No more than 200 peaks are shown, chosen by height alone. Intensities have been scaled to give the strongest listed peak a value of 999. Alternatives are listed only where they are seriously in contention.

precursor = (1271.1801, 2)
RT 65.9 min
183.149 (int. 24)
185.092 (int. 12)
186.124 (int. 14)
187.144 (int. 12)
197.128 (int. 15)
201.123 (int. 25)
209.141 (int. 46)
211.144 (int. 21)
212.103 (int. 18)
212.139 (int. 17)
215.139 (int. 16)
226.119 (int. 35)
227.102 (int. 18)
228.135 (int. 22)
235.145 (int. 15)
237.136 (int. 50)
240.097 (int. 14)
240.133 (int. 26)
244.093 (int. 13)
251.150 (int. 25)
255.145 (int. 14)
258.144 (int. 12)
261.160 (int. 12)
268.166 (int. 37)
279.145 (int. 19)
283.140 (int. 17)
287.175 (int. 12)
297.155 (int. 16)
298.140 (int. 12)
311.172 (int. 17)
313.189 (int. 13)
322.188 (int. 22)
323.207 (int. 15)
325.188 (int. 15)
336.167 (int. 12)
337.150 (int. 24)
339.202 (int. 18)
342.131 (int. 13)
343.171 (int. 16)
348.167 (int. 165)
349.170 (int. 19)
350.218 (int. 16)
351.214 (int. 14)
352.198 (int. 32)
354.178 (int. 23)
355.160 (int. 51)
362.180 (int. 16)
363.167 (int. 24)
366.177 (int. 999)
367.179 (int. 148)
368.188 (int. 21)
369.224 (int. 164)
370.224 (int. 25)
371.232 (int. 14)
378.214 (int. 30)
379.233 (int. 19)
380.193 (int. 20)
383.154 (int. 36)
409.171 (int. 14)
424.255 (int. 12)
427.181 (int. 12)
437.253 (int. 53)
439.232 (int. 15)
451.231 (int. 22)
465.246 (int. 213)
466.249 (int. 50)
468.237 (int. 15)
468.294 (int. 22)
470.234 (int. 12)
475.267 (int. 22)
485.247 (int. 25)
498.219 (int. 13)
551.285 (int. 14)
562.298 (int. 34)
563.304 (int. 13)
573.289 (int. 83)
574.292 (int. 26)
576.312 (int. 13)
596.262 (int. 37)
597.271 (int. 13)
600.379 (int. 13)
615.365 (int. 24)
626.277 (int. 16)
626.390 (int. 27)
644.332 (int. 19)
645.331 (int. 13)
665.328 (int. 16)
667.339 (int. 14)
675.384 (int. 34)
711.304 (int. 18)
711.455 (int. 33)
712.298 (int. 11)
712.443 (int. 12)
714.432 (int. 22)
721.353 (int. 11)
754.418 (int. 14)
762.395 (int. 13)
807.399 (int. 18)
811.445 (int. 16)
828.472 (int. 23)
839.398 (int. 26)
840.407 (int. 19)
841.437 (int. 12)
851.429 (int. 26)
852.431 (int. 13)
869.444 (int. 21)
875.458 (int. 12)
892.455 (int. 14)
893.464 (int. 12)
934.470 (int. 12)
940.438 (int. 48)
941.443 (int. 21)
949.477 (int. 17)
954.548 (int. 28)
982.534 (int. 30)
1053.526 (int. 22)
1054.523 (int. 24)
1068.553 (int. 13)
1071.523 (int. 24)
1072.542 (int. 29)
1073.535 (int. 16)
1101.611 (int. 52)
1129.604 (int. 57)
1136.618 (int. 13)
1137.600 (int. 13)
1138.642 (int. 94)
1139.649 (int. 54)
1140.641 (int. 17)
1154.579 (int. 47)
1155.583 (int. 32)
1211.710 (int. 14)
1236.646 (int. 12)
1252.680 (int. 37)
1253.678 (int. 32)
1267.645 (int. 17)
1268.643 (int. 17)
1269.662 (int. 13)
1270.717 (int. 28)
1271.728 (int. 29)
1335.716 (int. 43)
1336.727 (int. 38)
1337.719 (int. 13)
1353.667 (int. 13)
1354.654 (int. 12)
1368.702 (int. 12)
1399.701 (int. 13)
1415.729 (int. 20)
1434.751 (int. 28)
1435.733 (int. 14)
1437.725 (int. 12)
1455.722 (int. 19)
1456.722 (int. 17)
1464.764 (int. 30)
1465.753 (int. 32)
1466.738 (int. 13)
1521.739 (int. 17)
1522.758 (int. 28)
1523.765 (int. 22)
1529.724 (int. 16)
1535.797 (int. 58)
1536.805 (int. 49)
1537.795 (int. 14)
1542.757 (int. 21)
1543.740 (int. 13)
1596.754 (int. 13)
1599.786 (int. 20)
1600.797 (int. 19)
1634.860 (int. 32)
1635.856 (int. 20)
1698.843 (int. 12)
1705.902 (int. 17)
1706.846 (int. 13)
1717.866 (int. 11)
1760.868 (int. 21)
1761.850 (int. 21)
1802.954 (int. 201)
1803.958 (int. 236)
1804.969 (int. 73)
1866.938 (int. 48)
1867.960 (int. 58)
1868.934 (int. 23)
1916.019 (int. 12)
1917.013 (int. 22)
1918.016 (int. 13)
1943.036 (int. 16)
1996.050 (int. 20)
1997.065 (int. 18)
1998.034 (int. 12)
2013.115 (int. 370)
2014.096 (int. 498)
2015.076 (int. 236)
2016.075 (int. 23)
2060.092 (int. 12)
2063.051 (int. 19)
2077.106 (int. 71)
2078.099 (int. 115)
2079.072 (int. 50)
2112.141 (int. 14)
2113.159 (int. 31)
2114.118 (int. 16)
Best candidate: DLHVPIPAVAEM[+15.9949]NPNVNVFVPPR
Posterior probability: 90%
Alternative assignments: -
Formula: C115H181N31O32S; Calculated monoisotopic mass: 2540.3210 Da; Mass error: +9.7 ppm; Matched intensity: 46%; Backbone bonds with an ion: 13 of 22; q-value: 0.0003; Neutral mass: 2540.346 Da
Fragment annotation:
369.224 → y3
468.294 → y4
615.365 → y5
714.432 → y6
828.472 → y7
1138.642 → y10
1252.680 → y11
1399.701 → y12
1599.786 → y14
1866.938 → y17
2077.106 → y19
366.177 → b3
465.246 → b4
562.298 → b5
675.384 → b6
255.145 → y2-NH3
351.214 → y3-H2O
352.198 → y3-NH3
811.445 → y7-NH3
1335.716 → y12-CH4SO
1464.764 → y13-CH4SO
1535.797 → y14-CH4SO
1634.860 → y15-CH4SO
1705.902 → y16-CH4SO
1802.954 → y17-CH4SO
348.167 → b3-H2O
754.418 → b7-H2O
201.123 → a2
437.253 → a4
268.166 → PAV internal
311.172 → PNV internal
313.189 → VNV internal
339.202 → PAVA internal
350.218 → LHV internal
379.233 → PIPA internal
349.170 → b3-H2O iso1
367.179 → b3 iso1
466.249 → b4 iso1
563.304 → b5 iso1
1139.649 → y10 iso1
1253.678 → y11 iso1
1336.727 → y12-CH4SO iso1
1337.719 → y12-CH4SO iso2
1536.805 → y14-CH4SO iso1
1600.797 → y14 iso1
1635.856 → y15-CH4SO iso1
1803.958 → y17-CH4SO iso1
1804.969 → y17-CH4SO iso2
2078.099 → y19 iso1

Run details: The protein sample was treated with trypsin for digestion. Fragmentation was carried out by HCD, with Q Exactive as the instrument.